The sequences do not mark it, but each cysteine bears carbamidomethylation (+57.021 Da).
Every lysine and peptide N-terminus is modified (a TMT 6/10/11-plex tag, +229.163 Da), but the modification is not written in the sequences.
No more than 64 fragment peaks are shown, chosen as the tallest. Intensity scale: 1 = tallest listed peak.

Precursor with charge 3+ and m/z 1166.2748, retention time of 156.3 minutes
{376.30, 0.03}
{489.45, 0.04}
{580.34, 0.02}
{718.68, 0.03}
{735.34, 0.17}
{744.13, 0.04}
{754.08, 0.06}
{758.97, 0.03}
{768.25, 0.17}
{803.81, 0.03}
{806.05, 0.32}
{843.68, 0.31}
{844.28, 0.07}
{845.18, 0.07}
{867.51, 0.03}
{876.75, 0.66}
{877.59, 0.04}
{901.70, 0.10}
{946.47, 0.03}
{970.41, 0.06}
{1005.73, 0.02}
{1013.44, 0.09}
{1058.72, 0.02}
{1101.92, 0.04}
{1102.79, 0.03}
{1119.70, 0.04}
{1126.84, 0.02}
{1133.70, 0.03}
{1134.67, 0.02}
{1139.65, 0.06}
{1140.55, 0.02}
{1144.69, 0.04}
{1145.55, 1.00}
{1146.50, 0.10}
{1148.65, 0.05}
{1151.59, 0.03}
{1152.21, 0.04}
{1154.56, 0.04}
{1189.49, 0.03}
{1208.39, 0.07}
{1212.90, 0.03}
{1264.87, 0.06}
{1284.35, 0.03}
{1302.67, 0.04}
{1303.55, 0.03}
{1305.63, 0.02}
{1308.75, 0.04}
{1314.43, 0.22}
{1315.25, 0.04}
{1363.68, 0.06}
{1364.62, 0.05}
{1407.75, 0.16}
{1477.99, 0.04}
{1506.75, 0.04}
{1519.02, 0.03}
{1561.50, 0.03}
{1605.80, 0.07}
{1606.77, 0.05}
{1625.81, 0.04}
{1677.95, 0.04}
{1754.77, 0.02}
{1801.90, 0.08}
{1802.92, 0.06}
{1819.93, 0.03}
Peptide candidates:
1. VLASYLETAEEAVTLGGSLDENCQEVLK 0.90
Theoretical neutral mass: 3495.8060 Da | Error: -1.0 ppm | Share of listed intensity explained: 31% | From protein: Pleckstrin homology domain-containing family M member 1 (PLEKHM1, Q9Y4G2) | Taxon: Homo sapiens
Labelled peaks:
  376.30 y1
  489.45 y2
  735.34 a5
  876.75 b6
  877.59 b6 M+1
  901.70 b15-H2O++
  946.47 y15++
  1058.72 b19-H2O++
  1119.70 y7
  1363.68 y9
  1364.62 y9 M+1
  1407.75 a11
  1506.75 b12
  1561.50 b27++
  1605.80 b13
  1606.77 b13 M+1
  1677.95 y13
  1819.93 b15

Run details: The sample derives from Homo sapiens. Proteins were cut into peptides with trypsin. Instrument: Orbitrap Fusion Lumos; fragmentation: CID. The fragment scans are low resolution (about ±0.5 m/z).